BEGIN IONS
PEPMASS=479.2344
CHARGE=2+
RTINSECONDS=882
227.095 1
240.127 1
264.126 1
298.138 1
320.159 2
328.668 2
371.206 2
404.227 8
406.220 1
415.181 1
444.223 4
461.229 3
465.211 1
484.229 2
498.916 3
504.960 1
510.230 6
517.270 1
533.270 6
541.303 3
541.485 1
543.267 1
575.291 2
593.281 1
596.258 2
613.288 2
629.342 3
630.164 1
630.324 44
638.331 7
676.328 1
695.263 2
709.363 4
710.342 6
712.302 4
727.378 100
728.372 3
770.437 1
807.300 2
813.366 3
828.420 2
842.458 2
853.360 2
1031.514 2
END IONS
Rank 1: ETPPEWKA
ID confidence: 99%
Other possibilities: nothing close
Mods: none
Formula: C44H64N10O14
Error: -6.4 ppm
Intensity explained: 76%
Measured neutral mass: 956.454 Da
Stretches of unproven order: W6-A8
Fragment matches: 404.227 is y3, 444.223 is internal EWK, 510.230 is internal PPEW, 533.270 is y4, 613.288 is y5-NH3, 630.324 is y5, 638.331 is internal PPEWK, 709.363 is y6-H2O, 710.342 is y6-NH3, 727.378 is y6, 828.420 is y7

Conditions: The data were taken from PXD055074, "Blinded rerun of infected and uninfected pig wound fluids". Source organism: Sus scrofa domesticus. Protein digestion was performed with trypsin. Run on timsTOF HT.